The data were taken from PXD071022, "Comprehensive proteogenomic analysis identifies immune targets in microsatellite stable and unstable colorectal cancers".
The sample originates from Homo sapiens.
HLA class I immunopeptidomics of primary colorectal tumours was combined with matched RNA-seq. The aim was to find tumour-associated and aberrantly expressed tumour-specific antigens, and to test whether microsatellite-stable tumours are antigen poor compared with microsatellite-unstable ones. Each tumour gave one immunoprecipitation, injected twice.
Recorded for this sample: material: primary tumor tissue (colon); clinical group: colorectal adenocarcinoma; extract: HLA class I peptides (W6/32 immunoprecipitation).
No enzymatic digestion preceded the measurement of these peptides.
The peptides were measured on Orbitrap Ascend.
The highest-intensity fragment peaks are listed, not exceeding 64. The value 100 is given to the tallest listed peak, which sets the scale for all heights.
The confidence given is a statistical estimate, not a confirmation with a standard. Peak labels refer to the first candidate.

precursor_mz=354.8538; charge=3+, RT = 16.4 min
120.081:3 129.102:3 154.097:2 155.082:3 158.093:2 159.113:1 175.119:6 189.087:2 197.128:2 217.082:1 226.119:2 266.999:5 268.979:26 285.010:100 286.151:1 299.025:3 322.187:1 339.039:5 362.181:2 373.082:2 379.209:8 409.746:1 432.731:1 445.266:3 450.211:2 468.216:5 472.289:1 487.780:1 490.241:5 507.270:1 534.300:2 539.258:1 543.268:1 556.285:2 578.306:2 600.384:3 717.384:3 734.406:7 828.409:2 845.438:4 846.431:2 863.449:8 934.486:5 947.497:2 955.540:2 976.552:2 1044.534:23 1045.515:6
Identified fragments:
175.119	y1
322.187	y2
379.209	y3
507.270	y4
578.306	y5
734.406	y6
863.449	y7
934.486	y8
556.285	b5
158.093	y1-NH3
362.181	y3-NH3
490.241	y4-NH3
717.384	y6-NH3
845.438	y7-H2O
846.431	y7-NH3
468.216	b4-NH3
539.258	b5-NH3
120.081	immonium F
Suggested sequence: QAERAQGFR
Estimated confidence: 99%
Could also be: nothing close
Elemental formula: C44H71N17O14; Error: +2.8 ppm; Intensity explained: 24%; Bond coverage: 8 of 8; Source protein: Required for excision 1-B domain-containing protein (REX1BD, Q96EN9); Organism: Homo sapiens; Measured neutral mass: 1061.540 Da; Stretches of unproven order: none